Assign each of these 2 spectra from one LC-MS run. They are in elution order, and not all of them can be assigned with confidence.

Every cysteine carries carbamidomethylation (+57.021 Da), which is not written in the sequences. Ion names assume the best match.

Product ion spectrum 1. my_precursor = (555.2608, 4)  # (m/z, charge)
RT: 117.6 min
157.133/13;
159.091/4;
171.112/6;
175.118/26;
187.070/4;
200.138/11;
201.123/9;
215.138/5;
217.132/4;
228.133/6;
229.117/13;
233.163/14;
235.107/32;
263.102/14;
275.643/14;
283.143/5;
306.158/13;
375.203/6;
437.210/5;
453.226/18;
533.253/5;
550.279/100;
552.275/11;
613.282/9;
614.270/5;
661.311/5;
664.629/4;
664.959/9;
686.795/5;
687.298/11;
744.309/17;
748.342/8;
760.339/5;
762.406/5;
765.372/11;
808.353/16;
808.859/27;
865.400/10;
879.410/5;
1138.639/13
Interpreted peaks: y1 175.118; y2 306.158; y3 453.226; y4 550.279; y4 2+ 275.643; y6 765.372; y7 879.410; y11 2+ 686.795; y12 2+ 744.309; y13 2+ 808.353; b3 228.133; y4-NH3 533.253; y5-NH3 661.311; y6-NH3 748.342; a3 200.138; internal-GL 171.112; internal-LD-CO 201.123; internal-LD 229.117; internal-DF-CO 235.107; internal-DF 263.102; y13 2+ M+1 808.859
Match: GGLDFLKDDENINSQPFMR and a sodium ion in place of a proton (+21.982 Da), position not fixed by the fragments, highly likely

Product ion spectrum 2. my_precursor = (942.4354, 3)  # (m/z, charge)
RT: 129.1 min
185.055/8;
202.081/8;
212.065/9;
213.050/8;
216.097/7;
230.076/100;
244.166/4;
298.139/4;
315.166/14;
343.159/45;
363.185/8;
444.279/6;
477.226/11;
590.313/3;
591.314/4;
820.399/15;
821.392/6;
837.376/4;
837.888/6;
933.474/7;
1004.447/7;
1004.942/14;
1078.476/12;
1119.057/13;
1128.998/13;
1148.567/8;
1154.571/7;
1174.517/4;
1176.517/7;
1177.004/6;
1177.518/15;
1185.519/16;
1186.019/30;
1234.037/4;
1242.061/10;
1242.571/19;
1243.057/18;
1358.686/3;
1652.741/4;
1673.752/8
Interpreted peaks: y3 363.185; y4 477.226; y5 590.313; y7 820.399; y8 933.474; y10 1148.567; y15 1673.752; y15 2+ 837.376; y18 2+ 1004.447; y21 2+ 1185.519; y22 2+ 1242.061; b2 230.076; b3 343.159; y21-H2O 2+ 1176.517; y21-NH3 2+ 1177.004; b2-H2O 212.065; b2-NH3 213.050; a2 202.081; a3 315.166; internal-SQ 216.097; y18 2+ M+1 1004.942; y21 2+ M+1 1186.019; y22 2+ M+1 1242.571
Match: DNLISQFGYNPGGYENTITELNSEK plus a sodium ion in place of a proton (+21.982 Da), site not determined, about even

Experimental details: The digest was prepared with trypsin. Measurements were performed with Q Exactive as the instrument.